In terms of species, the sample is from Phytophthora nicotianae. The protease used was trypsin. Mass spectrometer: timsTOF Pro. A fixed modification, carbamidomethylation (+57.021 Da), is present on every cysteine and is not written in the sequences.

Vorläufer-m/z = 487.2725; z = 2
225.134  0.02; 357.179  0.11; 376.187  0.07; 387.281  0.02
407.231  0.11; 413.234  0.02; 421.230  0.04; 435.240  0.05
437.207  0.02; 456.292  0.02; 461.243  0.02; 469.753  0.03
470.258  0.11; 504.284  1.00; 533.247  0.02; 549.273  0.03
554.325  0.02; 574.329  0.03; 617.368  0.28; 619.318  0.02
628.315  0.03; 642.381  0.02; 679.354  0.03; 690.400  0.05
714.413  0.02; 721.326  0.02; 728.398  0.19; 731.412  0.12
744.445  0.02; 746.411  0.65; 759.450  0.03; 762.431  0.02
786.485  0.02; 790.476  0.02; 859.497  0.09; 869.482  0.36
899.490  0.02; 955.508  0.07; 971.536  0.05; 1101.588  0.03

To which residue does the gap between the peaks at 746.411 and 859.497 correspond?
gap=113.086; residue=leucine or isoleucine (L/I); residue mass=113.084

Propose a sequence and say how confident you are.
NLEIPPYK 0.99

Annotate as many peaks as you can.
357.179,b3
407.231,y3
470.258,b4
504.284,y4
617.368,y5
728.398,y6-H2O
746.411,y6
859.497,y7